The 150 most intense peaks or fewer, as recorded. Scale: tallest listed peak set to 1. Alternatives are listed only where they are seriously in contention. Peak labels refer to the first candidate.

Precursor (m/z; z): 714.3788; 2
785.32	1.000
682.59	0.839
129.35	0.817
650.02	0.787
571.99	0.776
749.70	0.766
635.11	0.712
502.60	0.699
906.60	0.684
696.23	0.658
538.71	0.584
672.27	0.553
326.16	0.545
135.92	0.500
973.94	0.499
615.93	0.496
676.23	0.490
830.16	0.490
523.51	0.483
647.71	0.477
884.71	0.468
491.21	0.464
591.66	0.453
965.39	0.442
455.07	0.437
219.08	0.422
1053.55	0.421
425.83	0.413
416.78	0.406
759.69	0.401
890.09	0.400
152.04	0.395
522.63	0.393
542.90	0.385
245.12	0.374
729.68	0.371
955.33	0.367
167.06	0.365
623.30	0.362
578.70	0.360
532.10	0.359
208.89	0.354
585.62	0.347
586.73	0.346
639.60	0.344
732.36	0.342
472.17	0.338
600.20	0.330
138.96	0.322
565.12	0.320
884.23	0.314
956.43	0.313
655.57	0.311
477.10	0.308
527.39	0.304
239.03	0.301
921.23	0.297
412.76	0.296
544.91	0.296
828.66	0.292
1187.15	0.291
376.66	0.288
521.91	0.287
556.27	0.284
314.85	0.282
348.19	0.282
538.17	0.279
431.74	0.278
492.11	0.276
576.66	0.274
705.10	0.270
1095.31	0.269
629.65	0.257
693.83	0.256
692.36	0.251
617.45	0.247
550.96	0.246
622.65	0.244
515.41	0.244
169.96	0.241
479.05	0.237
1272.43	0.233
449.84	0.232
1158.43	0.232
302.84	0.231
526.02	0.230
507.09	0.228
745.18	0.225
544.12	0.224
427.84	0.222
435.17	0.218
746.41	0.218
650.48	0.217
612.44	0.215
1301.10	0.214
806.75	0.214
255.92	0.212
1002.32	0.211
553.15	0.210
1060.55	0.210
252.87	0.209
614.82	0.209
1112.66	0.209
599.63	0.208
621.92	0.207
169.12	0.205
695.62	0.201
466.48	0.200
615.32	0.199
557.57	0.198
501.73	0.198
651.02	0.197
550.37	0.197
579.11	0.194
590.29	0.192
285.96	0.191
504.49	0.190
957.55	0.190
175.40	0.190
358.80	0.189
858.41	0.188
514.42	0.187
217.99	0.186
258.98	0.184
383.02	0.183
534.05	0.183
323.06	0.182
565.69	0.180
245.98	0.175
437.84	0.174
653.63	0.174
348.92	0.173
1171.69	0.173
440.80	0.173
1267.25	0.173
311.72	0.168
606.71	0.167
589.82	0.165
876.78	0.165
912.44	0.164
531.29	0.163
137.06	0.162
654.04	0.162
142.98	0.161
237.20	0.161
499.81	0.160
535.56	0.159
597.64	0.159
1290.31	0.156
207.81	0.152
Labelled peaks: 245.12 -> y2; 472.17 -> y4; 672.27 -> y6; 785.32 -> y7; 884.71 -> y8; 1171.69 -> y11
Best candidate: AGQTDAVITVARPE (prob. 99%)
Chemical formula: C60H102N18O22 | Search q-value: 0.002 | Precursor neutral mass: 1426.743 Da | Order not fixed by the main ion series: A1-Q3, T4-A6, T9-V10, A11-R12, P13-E14

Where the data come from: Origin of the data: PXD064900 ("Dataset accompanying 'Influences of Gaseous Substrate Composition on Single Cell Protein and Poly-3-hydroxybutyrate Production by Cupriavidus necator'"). This sample is of Cupriavidus necator H16 origin. Cupriavidus necator was grown in bioreactors on different H2:CO2 gas ratios (1:1, 3:1, 8:1) to study single cell protein and PHB production. Cell pellets were sampled on days 0, 1 and 7 for label-free proteomics to compare protein expression across gas ratios and time. Conditions of this sample: strain: H16 (ATCC 17699); material: cell pellet; medium: defined minimal medium DSM 55 modified. The digesting enzyme was trypsin. Mass spectrometer used: Orbitrap Fusion Lumos. The fragment scans are low resolution (about ±0.5 m/z).